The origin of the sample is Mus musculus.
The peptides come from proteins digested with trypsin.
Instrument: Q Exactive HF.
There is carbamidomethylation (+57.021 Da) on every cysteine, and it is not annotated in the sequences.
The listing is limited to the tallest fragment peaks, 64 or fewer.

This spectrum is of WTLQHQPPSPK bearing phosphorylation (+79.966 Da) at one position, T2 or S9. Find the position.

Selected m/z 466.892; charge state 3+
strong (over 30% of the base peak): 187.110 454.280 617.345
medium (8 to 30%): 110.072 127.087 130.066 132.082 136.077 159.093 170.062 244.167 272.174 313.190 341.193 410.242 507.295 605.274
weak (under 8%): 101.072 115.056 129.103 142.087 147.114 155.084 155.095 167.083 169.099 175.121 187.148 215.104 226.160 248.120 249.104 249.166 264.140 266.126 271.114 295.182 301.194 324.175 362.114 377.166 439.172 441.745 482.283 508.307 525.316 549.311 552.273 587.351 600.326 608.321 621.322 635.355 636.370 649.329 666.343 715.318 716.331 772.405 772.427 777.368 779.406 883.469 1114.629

Ion(s) y5 at 605.274 and b5 at 666.343: match for S9, no match for T2. The peptide is WTLQHQPPS(ph)PK; the site is S9.

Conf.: firm, 99%
Annotation: 101.072 is Imm-Q, 110.072 is Imm-H, 129.103 is y1-H2O, 147.114 is y1, 159.093 is Imm-W, 244.167 is y2, 313.190 is y3-H3PO4, 362.114 is int(PPS(ph)), 410.242 is y4-H3PO4, 507.295 is y5-H3PO4, 605.274 is y5, 635.355 is y6-H3PO4, 666.343 is b5, 715.318 is y6-H2O, 772.405 is y7-H3PO4, 777.368 is b6-NH3